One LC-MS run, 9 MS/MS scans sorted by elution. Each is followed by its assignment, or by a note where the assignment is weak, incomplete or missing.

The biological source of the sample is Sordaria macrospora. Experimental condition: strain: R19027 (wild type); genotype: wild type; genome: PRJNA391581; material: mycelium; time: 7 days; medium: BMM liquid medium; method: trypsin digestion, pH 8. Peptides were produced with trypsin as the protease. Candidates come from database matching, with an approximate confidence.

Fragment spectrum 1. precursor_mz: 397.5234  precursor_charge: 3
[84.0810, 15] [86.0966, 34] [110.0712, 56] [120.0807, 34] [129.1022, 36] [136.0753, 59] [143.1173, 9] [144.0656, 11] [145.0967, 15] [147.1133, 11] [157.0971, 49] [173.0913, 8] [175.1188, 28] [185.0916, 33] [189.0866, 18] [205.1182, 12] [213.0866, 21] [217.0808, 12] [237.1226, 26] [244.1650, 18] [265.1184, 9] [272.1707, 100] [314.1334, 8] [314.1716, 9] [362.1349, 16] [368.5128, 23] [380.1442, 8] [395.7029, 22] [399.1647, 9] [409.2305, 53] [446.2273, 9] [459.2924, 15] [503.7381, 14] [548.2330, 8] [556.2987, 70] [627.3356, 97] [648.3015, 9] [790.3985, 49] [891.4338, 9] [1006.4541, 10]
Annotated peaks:
175.1188: y1
272.1707: y2
409.2305: y3
205.1182: y3++
556.2987: y4
627.3356: y5
314.1716: y5++
790.3985: y6
395.7029: y6++
446.2273: y7++
503.7381: y8++
368.5128: y9+++
185.0916: b2
157.0971: a2
189.0866: int(DT-CO)
213.0866: int(PD)
217.0808: int(DT)
237.1226: int(TY-CO)
265.1184: int(TY)
314.1334: int(PDT)
362.1349: int(DTY-H2O)
380.1442: int(DTY)
548.2330: int(PDTYA)
110.0712: Imm-H
120.0807: Imm-F
136.0753: Imm-Y
Peptide matches:
1. SPDTYAFHPR (0.99)

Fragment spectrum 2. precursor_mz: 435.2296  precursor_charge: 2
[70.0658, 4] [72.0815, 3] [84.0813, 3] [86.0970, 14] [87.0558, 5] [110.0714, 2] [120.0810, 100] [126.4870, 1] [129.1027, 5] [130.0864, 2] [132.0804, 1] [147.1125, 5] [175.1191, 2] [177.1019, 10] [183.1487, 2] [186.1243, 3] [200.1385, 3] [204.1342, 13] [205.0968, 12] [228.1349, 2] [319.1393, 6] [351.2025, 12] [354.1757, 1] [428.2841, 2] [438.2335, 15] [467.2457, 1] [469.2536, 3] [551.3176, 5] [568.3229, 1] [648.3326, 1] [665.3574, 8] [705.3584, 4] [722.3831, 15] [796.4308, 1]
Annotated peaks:
147.1125: y1
204.1342: y2
351.2025: y3
438.2335: y4
551.3176: y5
665.3574: y6
722.3831: y7
205.0968: b2
319.1393: b3
129.1027: y1-H2O
130.0864: y1-NH3
186.1243: y2-H2O
648.3326: y6-NH3
705.3584: y7-NH3
177.1019: a2
200.1385: int(NL-CO)
228.1349: int(NL)
84.0813: Imm-K-NH3
86.0970: Imm-L/I
87.0558: Imm-N
120.0810: Imm-F
Peptide matches:
1. FGNLSFGK (0.99)

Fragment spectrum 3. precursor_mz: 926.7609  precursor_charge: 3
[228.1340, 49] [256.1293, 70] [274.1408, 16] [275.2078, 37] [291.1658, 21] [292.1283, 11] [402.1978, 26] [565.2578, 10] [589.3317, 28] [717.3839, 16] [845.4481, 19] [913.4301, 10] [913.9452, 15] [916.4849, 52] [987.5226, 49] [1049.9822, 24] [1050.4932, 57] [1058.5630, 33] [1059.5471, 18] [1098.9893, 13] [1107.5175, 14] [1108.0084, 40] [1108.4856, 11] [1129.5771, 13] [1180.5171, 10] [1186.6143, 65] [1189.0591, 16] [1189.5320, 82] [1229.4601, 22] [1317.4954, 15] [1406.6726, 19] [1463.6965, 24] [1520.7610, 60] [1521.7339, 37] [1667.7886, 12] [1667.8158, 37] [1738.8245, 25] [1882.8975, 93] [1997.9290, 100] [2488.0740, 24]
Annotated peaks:
275.2078: y2
589.3317: y6
717.3839: y7
845.4481: y8
916.4849: y9
987.5226: y10
1058.5630: y11
1129.5771: y12
1186.6143: y13
1463.6965: y16
1520.7610: y17
1667.8158: y18
1738.8245: y19
913.4301: y20++
1882.8975: y21
1997.9290: y22
1049.9822: y23++
1107.5175: y24++
1189.0591: y25++
274.1408: b3
402.1978: b4
565.2578: b5
1098.9893: y24-NH3++
1180.5171: y25-NH3++
2488.0740: y26-NH3
256.1293: b3-H2O
228.1340: int(VQ)
292.1283: int(QY)
1050.4932: y23++ isotope
Peptide matches:
1. SSVQYDTN[Deamidated]GSAFGGGYGAAAAQQGAADKK (0.90)

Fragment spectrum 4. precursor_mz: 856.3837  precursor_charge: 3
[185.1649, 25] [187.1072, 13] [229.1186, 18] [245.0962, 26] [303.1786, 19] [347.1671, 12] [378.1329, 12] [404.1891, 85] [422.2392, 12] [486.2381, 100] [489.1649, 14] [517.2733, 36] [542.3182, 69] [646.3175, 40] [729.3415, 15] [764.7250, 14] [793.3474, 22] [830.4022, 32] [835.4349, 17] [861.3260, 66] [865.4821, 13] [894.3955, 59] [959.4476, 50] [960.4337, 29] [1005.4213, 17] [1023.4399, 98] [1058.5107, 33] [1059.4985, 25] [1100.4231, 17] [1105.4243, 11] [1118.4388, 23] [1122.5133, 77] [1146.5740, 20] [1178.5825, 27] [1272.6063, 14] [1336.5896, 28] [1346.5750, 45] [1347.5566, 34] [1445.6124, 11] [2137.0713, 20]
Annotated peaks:
347.1671: y3
404.1891: y4
517.2733: y5
646.3175: y6
793.3474: y7
894.3955: y8
1023.4399: y9
1122.5133: y10
1336.5896: y12
1118.4388: b11
1346.5750: b13
1445.6124: b14
830.4022: y8-CH4SO
959.4476: y9-CH4SO
1005.4213: y9-H2O
1058.5107: y10-CH4SO
1272.6063: y12-CH4SO
1100.4231: b11-H2O
229.1186: int(ID)
378.1329: int(ETM[Oxidation])
Peptide matches:
1. LGAPM[Dioxidation]PDEMGSIDVVETM[Oxidation]EIGGDR (0.20)
2. LGAPMPDEM[Dioxidation]GSIDVVETM[Oxidation]EIGGDR (0.20)
3. another sequence or form (0.60)

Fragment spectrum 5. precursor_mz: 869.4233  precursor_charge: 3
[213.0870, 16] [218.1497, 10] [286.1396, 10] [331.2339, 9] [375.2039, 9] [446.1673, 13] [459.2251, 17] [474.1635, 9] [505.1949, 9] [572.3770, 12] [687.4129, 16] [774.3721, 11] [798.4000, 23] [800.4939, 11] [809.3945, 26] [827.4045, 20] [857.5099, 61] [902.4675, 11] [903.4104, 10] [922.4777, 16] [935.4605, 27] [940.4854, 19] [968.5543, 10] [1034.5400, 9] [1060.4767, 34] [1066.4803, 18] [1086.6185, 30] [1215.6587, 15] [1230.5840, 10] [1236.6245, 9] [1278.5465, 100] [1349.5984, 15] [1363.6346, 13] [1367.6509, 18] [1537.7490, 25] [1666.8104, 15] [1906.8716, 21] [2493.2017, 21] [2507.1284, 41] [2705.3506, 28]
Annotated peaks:
218.1497: y2
331.2339: y3
572.3770: y5
687.4129: y6
800.4939: y7
857.5099: y8
1086.6185: y10
1215.6587: y11
286.1396: int(GID)
Peptide matches:
1. ASSSAN[Deamidated]GVM[Oxidation]NINDLETQGIDLQIAK (0.60)
2. ASSSANGVM[Oxidation]N[Deamidated]INDLETQGIDLQIAK (0.10)
3. ASSSANGVM[Oxidation]NIN[Deamidated]DLETQGIDLQIAK (0.10)
4. another sequence or form (0.20)

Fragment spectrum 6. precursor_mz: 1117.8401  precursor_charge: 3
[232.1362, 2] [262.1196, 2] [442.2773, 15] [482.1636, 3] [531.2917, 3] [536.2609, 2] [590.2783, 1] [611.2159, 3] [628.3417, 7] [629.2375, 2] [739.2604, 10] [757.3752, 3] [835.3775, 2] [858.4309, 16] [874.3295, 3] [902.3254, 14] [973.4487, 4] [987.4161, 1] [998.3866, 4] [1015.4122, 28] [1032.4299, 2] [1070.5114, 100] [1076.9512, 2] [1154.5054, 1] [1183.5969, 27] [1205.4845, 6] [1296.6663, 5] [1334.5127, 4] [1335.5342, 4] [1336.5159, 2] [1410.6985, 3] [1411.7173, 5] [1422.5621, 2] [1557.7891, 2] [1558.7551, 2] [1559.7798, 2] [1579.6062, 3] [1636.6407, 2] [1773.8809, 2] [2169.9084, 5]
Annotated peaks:
232.1362: y2
442.2773: y4
628.3417: y6
757.3752: y7
858.4309: y8
973.4487: y9
1070.5114: y10
1183.5969: y11
1296.6663: y12
1410.6985: y13
1557.7891: y14
482.1636: b4
611.2159: b5
739.2604: b6
902.3254: b7
1015.4122: b8
1205.4845: b9
1334.5127: b10
1579.6062: b13
1636.6407: b14
998.3866: b8-NH3
874.3295: a7
987.4161: a8
262.1196: int(FN)
629.2375: int(PDTEGE)
Peptide matches:
1. HNDDEQYIW[Trp->Kynurenin]ESSAGGTFNIIPDTEGEPLGR (0.90)

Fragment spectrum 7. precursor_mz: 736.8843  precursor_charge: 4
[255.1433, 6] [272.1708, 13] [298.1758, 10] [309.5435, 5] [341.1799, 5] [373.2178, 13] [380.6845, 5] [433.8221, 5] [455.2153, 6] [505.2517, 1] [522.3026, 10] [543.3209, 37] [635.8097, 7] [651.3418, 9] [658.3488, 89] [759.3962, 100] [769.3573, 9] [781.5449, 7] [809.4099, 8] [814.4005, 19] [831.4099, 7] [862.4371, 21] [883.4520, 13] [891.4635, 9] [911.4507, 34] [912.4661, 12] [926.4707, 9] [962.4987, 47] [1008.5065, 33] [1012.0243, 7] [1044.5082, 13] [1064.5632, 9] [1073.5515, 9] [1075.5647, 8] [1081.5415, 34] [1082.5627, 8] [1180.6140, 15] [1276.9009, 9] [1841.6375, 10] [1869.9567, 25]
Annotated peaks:
272.1708: y2
373.2178: y3
543.3209: y5
658.3488: y6
759.3962: y7
1073.5515: y10
809.4099: y15++
1081.5415: b9
1180.6140: b10
255.1433: y2-NH3
298.1758: b3-H2O
341.1799: int(PDK)
Peptide matches:
1. TTIFKDFVEVFGPDKFTNVTN[Deamidated]GITPR (0.90)

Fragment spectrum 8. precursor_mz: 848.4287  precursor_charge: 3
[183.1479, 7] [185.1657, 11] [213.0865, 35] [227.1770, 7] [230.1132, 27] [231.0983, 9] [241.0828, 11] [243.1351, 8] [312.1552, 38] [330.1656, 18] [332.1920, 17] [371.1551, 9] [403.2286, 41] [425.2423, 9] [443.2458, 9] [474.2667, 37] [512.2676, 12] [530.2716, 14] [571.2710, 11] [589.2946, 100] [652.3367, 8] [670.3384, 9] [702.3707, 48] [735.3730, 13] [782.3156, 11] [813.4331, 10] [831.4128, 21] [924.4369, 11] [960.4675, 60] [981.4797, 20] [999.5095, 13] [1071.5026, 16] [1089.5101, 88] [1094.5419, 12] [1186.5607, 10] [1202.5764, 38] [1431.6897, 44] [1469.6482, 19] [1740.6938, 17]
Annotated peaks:
332.1920: y3
403.2286: y4
474.2667: y5
589.2946: y6
702.3707: y7
831.4128: y8
960.4675: y9
1089.5101: y10
1202.5764: y11
1431.6897: y13
231.0983: b2
330.1656: b3
443.2458: b4
530.2716: b5
999.5095: b10
1071.5026: y10-H2O
813.4331: y15-H2O++
213.0865: b2-H2O
312.1552: b3-H2O
425.2423: b4-H2O
512.2676: b5-H2O
981.4797: b10-H2O
230.1132: int(TQ)
243.1351: int(LE)
371.1551: int(GPTD)
Peptide matches:
1. ETVLSGPTDVITQLEEELN[Deamidated]AAGQK (0.99)

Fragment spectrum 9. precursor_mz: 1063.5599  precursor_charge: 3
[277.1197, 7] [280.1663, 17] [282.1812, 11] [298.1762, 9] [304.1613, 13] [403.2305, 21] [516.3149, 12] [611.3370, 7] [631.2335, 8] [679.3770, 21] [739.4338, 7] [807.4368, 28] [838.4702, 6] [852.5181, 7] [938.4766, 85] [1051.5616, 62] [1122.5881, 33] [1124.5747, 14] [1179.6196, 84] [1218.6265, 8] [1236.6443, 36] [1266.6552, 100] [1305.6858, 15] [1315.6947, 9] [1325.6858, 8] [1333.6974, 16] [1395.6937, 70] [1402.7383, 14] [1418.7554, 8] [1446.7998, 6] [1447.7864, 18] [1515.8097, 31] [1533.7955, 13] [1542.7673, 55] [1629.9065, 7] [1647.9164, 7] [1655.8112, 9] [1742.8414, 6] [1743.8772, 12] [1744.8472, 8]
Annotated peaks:
304.1613: y2
403.2305: y3
516.3149: y4
679.3770: y5
807.4368: y6
938.4766: y7
1051.5616: y8
1122.5881: y9
1179.6196: y10
1266.6552: y11
1395.6937: y12
1542.7673: y13
282.1812: b3
611.3370: b6
739.4338: b7
852.5181: b8
1236.6443: b12
1333.6974: b13
1218.6265: b12-H2O
1315.6947: b13-H2O
1515.8097: b15-H2O
277.1197: int(FE)
280.1663: int(PIS-H2O)
298.1762: int(PIS)
Peptide matches:
1. IPALTDKLED[Dehydrated]GTPISLFESGAIMQYLVER (0.65)
2. IPALTDKLEDGT[Dehydrated]PISLFESGAIMQYLVER (0.10)
3. IPALTDKLE[Dehydrated]DGTPISLFESGAIMQYLVER (0.10)